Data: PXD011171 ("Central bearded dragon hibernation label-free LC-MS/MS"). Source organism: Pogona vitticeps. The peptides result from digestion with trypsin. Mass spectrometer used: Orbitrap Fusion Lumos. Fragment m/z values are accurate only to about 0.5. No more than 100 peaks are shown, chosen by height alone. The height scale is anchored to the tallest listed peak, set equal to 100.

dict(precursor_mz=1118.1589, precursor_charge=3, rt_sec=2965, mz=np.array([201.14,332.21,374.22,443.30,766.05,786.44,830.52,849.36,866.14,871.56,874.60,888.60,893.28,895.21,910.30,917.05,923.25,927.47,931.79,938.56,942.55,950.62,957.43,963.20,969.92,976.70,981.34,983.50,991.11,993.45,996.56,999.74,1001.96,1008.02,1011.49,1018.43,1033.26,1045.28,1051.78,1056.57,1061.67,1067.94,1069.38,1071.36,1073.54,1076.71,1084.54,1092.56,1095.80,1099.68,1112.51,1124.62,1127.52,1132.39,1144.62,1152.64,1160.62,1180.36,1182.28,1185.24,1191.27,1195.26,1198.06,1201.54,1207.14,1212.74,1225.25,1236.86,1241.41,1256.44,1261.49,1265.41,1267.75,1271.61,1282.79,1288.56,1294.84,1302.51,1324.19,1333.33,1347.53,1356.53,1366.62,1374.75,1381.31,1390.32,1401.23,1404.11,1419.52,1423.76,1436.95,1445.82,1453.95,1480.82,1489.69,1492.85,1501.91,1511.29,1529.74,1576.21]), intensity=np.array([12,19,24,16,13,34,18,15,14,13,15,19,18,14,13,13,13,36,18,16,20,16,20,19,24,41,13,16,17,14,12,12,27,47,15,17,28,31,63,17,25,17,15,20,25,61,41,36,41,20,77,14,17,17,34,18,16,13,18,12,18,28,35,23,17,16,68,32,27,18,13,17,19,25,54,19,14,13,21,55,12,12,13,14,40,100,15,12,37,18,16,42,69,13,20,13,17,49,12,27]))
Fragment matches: y3+ +AQR 374.22 | y7+ 786.44 | y13++ 766.05 | y14++ +E 830.52 | y15++ +E 895.21 | y16++ +Y 976.70 | y17++ +I 1033.26 | y18++ +S 1076.71 | y20++ +C[Carbamidomethyl]H 1225.25 | y21++ +D 1282.79 | y22++ +T 1333.33 | y23++ +N 1390.32 | y23+++ 927.47 | y25++ +LE 1511.29 | y25+++ 1008.02 | y26+++ +M 1051.78 | b2+ +SL 201.14 | b3+ +M 332.21 | b10+ 1201.54 | b11+ +S 1288.56 | b24-H2O++ 1423.76 | precursor-H2O+++ 1112.51
Possible peptides:
1. SLMLENTDC[Carbamidomethyl]HSIYEESPERC[Carbamidomethyl]DTPVDAQR | 99%
PTMs: carbamidomethylation on C9 and carbamidomethylation on C20; Molecular formula: C136H214N40O53S3; Monoisotopic mass: 3351.4442 Da; Matched intensity: 36%; Backbone bonds with an ion: 14 of 27; Protein: WD repeat-containing protein 47 isoform X1 (WDR47, A0A6J0SZY9); Protein's organism: Pogona vitticeps; Observed mass: 3351.455 Da